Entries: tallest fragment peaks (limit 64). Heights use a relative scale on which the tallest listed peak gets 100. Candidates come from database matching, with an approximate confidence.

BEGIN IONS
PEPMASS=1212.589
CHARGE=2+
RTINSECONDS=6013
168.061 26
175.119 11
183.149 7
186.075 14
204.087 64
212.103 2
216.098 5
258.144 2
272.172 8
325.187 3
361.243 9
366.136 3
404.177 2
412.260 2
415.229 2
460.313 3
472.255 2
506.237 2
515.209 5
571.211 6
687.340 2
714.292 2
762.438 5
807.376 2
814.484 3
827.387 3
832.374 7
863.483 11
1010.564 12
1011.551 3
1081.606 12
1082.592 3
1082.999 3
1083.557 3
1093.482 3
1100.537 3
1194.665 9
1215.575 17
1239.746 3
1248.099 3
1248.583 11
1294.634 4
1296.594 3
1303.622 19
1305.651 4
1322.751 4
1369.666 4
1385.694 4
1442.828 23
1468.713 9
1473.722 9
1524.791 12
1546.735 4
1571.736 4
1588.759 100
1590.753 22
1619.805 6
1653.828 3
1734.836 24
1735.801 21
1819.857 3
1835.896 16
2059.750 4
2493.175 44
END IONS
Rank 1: GSNNTNPSQSDQLAFTSSQVTLK
Confidence in the match: strong, 90%
Modifications: none; Calculated mass: 2423.1565 Da; Cleavages seen: 10 of 22; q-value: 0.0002
Peak identities:
ion	m/z
y3+	361.243
y4+	460.313
y7+	762.438
y8+	863.483
y9+	1010.564
y10+	1081.606
y11+	1194.665
y12+	1322.751
y14+	1524.791
y20++	1083.557
b6-NH3+	571.211

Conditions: This sample is of Schistosoma mansoni origin. Recorded for this sample: material: male head; time: adult, 45 days after mouse infection; sex: male. Protease: trypsin.